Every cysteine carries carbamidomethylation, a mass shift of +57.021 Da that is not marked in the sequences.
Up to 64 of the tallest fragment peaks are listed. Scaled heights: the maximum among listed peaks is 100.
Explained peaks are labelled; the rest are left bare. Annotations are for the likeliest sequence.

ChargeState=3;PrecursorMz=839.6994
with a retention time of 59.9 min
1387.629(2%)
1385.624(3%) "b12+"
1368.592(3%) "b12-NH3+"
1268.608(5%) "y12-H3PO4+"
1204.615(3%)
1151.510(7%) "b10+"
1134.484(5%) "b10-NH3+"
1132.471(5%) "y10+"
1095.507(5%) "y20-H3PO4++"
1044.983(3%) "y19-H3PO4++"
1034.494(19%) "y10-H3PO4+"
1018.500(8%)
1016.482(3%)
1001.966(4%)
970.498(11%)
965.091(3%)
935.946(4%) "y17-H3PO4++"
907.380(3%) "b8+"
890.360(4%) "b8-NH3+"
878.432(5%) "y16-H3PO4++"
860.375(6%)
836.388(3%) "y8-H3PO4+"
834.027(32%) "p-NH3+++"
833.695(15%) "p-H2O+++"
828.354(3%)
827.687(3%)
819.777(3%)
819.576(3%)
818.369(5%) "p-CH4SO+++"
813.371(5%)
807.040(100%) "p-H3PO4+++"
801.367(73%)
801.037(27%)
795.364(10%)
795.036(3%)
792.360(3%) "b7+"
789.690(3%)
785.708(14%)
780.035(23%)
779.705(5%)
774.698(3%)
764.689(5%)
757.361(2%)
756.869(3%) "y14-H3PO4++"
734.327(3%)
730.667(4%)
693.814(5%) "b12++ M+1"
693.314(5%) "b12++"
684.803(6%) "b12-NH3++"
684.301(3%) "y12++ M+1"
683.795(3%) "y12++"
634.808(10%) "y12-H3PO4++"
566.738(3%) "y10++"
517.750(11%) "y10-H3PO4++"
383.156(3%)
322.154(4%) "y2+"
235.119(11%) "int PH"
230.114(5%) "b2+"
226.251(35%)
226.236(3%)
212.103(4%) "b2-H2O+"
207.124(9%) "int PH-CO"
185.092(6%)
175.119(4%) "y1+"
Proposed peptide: QTTSMDKDMIPHPTSGS[Phospho]TLSM[Oxidation]R [very low]; alternatively QTTSMDKDMIPHPTSGSTLS[Phospho]M[Oxidation]R [very low]; alternatively QTTSMDKDMIPHPTS[Phospho]GSTLSM[Oxidation]R [very low]; alternatively QTTSMDKDMIPHPTSGST[Phospho]LSM[Oxidation]R [very low]
Same sequence; the site is what is uncertain.
From protein: Monosaccharide-sensing protein 1 (MSSP1, Q96290)
Protein positions: 382-403
Taxon: Arabidopsis thaliana
Measured neutral mass: 2516.076 Da

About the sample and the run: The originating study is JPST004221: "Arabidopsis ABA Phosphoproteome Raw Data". Taxon: Arabidopsis thaliana. Sample conditions: strain: Col-0; genotype: wild type; material: root; treatment: abscisic acid (ABA); dose: 50 µM; time: 0 min; extract: phosphopeptide enrichment (HAMMOC). Protein digestion was performed with trypsin. Instrument and fragmentation method: Q Exactive, HCD.